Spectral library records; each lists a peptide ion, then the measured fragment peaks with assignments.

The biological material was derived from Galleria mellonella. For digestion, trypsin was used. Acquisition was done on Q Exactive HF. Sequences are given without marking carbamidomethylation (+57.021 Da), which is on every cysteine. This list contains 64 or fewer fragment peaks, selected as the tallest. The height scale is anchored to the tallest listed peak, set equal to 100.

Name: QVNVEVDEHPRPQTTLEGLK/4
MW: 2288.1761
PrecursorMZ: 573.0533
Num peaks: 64
200.140 26 a2
201.124 20 internal VE-CO
210.125 8 b2-H2O
211.109 14 b2-NH3
213.160 21
214.119 14 internal VN
215.140 26 internal TL
228.135 8 b2
229.119 12 internal VE
243.135 9
260.197 9 y2
267.110 8 internal EH
267.149 8
272.172 9
317.219 17 y3
324.168 9 b3-H2O
325.152 24 b3-NH3
379.198 7
402.248 9
423.236 12 b4-H2O
459.596 9 y12^3+
486.776 8
487.276 20
502.608 7 y13^3+
502.944 7 y13^3+ isotope
512.330 7
513.332 8
517.273 10
545.330 11
552.279 12 b5-H2O
568.546 15 parent-H2O^4+
568.801 27 parent-NH3^4+
569.052 21 parent-NH3^4+ isotope
593.253 8
610.985 17
616.370 12
617.356 10
620.360 91 y11^2+
688.888 25 y12^2+
717.391 32
729.453 8
731.361 8
746.348 8
753.412 18 y13^2+
766.371 15 b7-H2O
786.375 9
802.411 8 y14-NH3^2+
810.922 31 y14^2+
827.329 16
832.417 23
849.432 11
860.457 32 y15^2+
860.948 15
901.536 13
902.503 8
915.969 14 y16-H2O^2+
923.495 8
924.983 21 y16^2+
933.465 100
958.382 7
980.512 13
986.557 8 y9
1032.528 10
1093.605 8
Estimated confidence: high, 99%

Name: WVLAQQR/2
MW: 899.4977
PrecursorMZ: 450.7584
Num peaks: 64
200.103 19
201.124 17
202.082 6
213.139 9
213.160 3
215.115 2
232.141 4
241.134 25
249.160 13
254.150 2
257.125 3
258.160 44 a2
267.150 2
269.127 6
271.177 2
285.120 6
286.153 14 b2
299.171 2
303.178 3 y2
312.167 3
314.146 3
329.196 2
345.225 11
354.218 3
359.238 5
362.182 3
379.210 10
380.157 2
396.199 2
405.746 2
414.210 2 y3-NH3
427.231 3
431.237 5 y3
442.259 4
455.268 4
460.254 3
483.781 4
485.247 2 y4-NH3
488.282 9
502.274 29 y4
505.792 33
526.278 24
529.312 6
537.792 8
553.328 3
562.335 16
585.328 2
594.834 2
597.317 11
601.368 21
615.358 100 y5
625.340 3
628.378 3
666.358 6
670.389 14
672.405 12
698.365 10
700.439 30
714.427 39 y6
729.426 3
737.395 2
769.430 3
779.433 4
811.464 5
Estimated confidence: high, 99%